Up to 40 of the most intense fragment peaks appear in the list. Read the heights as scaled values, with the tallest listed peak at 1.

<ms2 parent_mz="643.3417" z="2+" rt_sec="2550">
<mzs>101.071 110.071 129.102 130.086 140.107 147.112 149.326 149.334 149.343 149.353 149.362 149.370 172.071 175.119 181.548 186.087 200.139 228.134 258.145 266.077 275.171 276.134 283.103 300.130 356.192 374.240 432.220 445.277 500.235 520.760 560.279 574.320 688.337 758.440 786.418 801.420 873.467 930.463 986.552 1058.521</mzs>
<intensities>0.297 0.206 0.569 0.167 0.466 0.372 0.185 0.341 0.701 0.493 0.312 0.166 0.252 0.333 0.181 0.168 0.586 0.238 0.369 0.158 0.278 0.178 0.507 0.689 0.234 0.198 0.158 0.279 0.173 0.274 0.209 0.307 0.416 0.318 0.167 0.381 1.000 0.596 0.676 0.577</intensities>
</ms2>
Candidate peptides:
- NGQIDK[Propionyl]EAVQK, high
Mods: propionylation on K6; Mass error: +1.1 ppm; Cleavages seen: 9 of 10; Protein's organism: Homo sapiens; Precursor neutral mass: 1284.669 Da
Assigned peaks: 873.467 [y7]; 300.130 [b3]; 986.552 [y8]; 129.102 [y1-H2O]; 283.103 [b3-NH3]; 147.112 [y1]; 258.145 [y2-NH3]; 758.440 [y6]; 574.320 [y5]; 101.071 [immonium Q]; 445.277 [y4]; 275.171 [y2]; 172.071 [b2]; 374.240 [y3]; 500.235 [internal DK[Propionyl]EA]; 130.086 [y1-NH3]

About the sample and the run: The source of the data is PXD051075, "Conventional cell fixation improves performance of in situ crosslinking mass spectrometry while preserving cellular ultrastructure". The study's record names Escherichia coli and Homo sapiens. The sample: strain: A549; material: cells; treatment: no fixation; dose: 1 mM labeling reagent; time: 30 min labeling; medium: Ham's F-12K with 10% FBS. Peptides were generated by digestion with trypsin. Setup: Orbitrap Eclipse, HCD.